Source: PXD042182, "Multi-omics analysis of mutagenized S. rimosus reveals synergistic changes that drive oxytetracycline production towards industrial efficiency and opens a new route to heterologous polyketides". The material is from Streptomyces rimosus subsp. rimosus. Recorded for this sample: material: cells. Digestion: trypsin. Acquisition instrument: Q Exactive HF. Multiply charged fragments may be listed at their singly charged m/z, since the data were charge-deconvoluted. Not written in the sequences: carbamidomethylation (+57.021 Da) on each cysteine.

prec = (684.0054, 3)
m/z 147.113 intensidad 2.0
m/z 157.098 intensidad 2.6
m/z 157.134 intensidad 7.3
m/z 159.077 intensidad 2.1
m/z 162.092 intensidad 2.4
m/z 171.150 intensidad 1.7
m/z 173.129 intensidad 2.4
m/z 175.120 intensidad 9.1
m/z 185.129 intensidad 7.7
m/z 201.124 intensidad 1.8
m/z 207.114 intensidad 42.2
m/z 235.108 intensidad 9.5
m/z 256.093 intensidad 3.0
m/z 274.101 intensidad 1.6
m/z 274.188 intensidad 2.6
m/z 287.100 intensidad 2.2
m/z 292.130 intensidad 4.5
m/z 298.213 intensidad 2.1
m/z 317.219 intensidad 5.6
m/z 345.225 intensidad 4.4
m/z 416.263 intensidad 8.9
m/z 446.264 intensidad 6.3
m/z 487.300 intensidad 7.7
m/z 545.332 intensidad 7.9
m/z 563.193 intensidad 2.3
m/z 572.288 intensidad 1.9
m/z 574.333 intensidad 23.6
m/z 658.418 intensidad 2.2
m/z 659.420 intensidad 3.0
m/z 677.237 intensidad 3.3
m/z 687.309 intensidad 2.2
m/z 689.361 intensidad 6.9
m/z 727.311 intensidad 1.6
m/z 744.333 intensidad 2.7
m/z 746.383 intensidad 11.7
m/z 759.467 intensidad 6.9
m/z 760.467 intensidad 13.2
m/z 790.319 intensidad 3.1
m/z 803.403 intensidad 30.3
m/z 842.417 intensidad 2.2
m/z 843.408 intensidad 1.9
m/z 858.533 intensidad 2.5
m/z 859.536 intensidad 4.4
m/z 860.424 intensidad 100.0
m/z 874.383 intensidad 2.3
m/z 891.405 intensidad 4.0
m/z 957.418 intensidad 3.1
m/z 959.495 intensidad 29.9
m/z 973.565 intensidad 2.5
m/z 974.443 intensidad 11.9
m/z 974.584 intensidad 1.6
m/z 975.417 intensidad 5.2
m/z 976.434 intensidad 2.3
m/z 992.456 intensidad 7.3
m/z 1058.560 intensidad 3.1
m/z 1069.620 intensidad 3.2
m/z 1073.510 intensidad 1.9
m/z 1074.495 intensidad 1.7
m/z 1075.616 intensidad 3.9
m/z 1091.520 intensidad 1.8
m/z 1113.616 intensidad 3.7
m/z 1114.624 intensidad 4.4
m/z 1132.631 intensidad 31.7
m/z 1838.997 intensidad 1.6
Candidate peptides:
1. ALLNCDGFTVVGGGDSAAAVR (confidence 99%)
Matched intensity: 62%; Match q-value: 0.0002; From protein: Phosphoglycerate kinase (pgk, A0ABY3ZB14); Protein positions: 347-367; Protein's organism: Streptomyces rimosus; Measured neutral mass: 2048.994 Da; Residues the ladder does not order: A1-L2, N4-C5
Ions assigned:
ion	m/z
y1	175.120
y2	274.188
y3	345.225
y4	416.263
y5	487.300
y6	574.333
y7	689.361
y8	746.383
y9	803.403
y10	860.424
y11	959.495
y12	1058.560
b2	185.129
b3	298.213
b5	572.288
b6	687.309
b7	744.333
b8	891.405
b9	992.456
b10	1091.520
y10-H2O	842.417
b7-NH3	727.311
b8-NH3	874.383
b9-H2O	974.443
b10-H2O	1073.510
b10-NH3	1074.495
a2	157.134
VG internal	157.098
SA internal	159.077
TV-CO internal	173.129
TV internal	201.124
GGGD internal	287.100